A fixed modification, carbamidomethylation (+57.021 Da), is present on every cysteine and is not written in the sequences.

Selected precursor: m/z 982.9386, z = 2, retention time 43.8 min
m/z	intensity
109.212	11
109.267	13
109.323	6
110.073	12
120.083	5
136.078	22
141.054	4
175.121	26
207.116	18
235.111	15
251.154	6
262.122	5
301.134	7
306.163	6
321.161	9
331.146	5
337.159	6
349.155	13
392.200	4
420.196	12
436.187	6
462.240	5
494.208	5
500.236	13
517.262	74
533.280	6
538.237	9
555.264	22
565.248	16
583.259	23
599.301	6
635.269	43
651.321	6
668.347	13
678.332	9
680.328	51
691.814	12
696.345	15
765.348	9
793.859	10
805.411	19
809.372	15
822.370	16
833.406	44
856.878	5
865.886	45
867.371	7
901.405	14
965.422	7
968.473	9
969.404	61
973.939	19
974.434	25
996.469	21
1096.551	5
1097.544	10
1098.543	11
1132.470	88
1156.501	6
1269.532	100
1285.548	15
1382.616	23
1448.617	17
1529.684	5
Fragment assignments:
- y9, 1269.532
- y8, 1132.470
- y4, 517.262
- y7, 969.404
- y5, 680.328
- y14(2+), 865.886
- b8, 833.406
- y9(2+), 635.269
- y1, 175.121
- prec-17(2+), 974.434
- y10, 1382.616
- b6, 583.259
- Imm-Y, 136.078
- a6, 555.264
- b9, 996.469
- a8, 805.411
- prec-18(2+), 973.939
- a2, 207.116
- b12, 1448.617
- b6-18, 565.248
- y13(2+), 822.370
- y6, 809.372
- b7, 696.345
- b11, 1285.548
- b2, 235.111
- y15(2+), 901.405
- a7, 668.347
- y4-17, 500.236
- int SGGF, 349.155
- Imm-H, 110.073
- y10(2+), 691.814
- y12(2+), 793.859
- a9, 968.473
- y11(2+), 765.348
- b7-18, 678.332
- int HY, 301.134
- y2, 306.163
- b5, 436.187
- b10, 1156.501
- int IH, 251.154
- Imm-F, 120.083
- y14-18(2+), 856.878
- y11, 1529.684
- int GGF, 262.122
Assignment: YASGGFIHYCEYPNMR
Assignment confidence: high
Formula: C88H121N23O25S2
Calculated monoisotopic mass: 1963.8345 Da
Precursor mass error: +14.3 ppm
Bonds covered: 14 of 15
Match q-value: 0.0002

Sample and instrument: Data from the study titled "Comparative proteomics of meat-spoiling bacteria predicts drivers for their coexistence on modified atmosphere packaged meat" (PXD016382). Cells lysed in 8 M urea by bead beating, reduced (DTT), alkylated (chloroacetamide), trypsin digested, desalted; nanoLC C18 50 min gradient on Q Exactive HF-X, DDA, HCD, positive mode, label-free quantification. Experimental condition: material: bacterial cells; medium: meat simulation medium; time: exponential growth phase. Enzyme used for proteolysis: trypsin. Precursors were fragmented using HCD; instrument: Q Exactive HF-X.